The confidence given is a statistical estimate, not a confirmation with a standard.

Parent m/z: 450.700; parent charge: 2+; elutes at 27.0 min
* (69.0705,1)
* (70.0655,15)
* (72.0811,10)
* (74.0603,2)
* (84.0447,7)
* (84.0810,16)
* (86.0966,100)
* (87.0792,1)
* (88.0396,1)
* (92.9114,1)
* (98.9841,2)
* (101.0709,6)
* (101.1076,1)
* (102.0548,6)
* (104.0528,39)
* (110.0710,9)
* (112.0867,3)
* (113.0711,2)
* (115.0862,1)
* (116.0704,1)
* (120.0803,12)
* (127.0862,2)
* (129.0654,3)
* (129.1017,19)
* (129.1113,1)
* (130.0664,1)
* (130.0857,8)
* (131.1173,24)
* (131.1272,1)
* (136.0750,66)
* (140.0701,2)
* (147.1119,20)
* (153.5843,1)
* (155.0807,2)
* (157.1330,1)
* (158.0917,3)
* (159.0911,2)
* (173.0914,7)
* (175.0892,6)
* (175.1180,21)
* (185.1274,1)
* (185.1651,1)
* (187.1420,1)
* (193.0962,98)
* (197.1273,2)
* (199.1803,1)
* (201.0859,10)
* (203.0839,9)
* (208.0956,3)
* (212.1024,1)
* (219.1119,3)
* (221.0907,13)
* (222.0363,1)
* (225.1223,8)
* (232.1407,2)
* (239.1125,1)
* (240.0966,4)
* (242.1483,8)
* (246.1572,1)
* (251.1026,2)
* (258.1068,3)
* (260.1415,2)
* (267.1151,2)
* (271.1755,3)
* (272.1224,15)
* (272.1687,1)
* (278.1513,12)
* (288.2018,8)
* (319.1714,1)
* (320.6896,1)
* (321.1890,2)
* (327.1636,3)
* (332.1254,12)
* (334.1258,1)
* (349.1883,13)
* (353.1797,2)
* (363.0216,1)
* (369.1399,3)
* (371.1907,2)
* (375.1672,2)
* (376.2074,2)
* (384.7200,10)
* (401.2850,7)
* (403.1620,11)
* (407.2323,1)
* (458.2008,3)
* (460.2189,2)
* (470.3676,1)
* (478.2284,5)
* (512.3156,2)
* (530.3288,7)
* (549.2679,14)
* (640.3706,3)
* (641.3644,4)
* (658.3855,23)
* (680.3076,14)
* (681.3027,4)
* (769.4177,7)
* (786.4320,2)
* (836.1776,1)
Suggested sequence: GYMAEAMK (almost certain, 99%)
Modifications: none
Monoisotopic mass: 899.3881 Da
Bonds covered: 6 of 7
From protein: Putative Universal stress protein UspA (Modular protein) (NITMOv2_0498, A0A0K2G7V8)
Protein's organism: Nitrospira moscoviensis
Stretches of unproven order: G1-Y2
What each peak is:
| m/z | ion |
|---|---|
| 193.0962 | a2 |
| 136.0750 | imm(Y) |
| 104.0528 | imm(M) |
| 147.1119 | y1 |
| 129.1017 | y1-H2O |
| 84.0810 | imm(K-NH3) |
| 272.1224 | internal AEA |
| 549.2679 | y5 |
| 680.3076 | y6 |
| 221.0907 | b2 |
| 349.1883 | y3 |
| 278.1513 | y2 |
| 332.1254 | internal MAE |
| 403.1620 | internal MAEA |
| 130.0857 | y1-NH3 |
| 84.0447 | imm(E-H2O) |
| 102.0548 | imm(E) |
| 478.2284 | y4 |
| 260.1415 | y2-H2O |
| 460.2189 | y4-H2O |
| 101.1076 | imm(K) |

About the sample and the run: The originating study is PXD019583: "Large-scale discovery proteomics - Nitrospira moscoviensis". Taxonomy: Nitrospira moscoviensis. Digest: trypsin. Measured on Q Exactive.